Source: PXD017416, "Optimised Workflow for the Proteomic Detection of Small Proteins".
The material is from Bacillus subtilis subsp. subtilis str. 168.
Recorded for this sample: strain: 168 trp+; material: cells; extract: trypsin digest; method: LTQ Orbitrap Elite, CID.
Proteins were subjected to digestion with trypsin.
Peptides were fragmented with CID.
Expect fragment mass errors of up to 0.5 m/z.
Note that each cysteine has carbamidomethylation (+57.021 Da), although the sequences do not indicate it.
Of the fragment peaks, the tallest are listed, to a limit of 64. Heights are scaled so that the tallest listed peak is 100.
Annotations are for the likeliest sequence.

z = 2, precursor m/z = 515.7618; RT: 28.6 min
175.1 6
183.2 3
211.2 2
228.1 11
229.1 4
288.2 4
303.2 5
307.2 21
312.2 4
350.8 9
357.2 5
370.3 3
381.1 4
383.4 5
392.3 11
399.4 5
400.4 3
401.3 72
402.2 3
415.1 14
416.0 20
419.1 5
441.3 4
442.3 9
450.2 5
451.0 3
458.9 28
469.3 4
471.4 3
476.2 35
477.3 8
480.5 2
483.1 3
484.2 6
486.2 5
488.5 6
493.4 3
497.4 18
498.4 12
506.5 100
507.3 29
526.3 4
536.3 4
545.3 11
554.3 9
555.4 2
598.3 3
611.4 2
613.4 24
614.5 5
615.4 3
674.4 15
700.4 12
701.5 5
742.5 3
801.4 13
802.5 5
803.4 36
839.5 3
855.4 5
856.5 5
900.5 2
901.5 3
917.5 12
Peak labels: y1 (175.1) | b2-NH3 (211.2) | b2 (228.1) | y2 (303.2) | b3 (357.2) | y3-NH3 (399.4) | b4-NH3 (469.3) | b4 (486.2) | precursor-H2O(2+) (506.5) | y4 (545.3) | b5-NH3 (598.3) | y5 (674.4) | y6 (803.4) | y7-NH3 (900.5) | y7 (917.5)
ID: INEEELQR [99%]
Chemical formula: C42H71N13O17
Calculated monoisotopic mass: 1029.5091 Da
Precursor error: -0.0 ppm
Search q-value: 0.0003
From protein: Uncharacterized HTH-type transcriptional regulator YcbG (ycbG, P42239)